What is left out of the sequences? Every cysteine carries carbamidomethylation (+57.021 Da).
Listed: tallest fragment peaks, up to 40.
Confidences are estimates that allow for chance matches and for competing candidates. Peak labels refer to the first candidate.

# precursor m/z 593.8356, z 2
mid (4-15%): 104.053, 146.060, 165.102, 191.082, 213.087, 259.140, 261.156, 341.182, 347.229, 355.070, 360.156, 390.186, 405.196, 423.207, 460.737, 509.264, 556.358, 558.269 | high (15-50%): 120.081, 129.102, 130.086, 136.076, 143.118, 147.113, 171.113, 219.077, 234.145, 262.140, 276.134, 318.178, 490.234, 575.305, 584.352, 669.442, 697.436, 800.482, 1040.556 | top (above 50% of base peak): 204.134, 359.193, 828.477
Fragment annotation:
147.113 → y1
262.140 → y2
359.193 → y3
490.234 → y4
584.352 → b5
697.436 → b6
828.477 → b7
1040.556 → b9
129.102 → y1-H2O
130.086 → y1-NH3
341.182 → y3-H2O
556.358 → a5
669.442 → a6
800.482 → a7
104.053 → imm. M
Hits:
1) RVTQVIMPDK (prob. 99%)
Calculated monoisotopic mass: 1185.6540 Da
Error: +2.2 ppm
Share of listed intensity explained: 50%
Cleavages seen: 5 of 9
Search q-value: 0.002
Taxon: Mus musculus

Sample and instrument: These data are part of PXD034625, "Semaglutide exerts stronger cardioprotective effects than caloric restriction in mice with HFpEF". The biological material was derived from Mus musculus. Experimental condition: material: blood plasma. Proteins were cut into peptides with trypsin. Peptide fragmentation: HCD.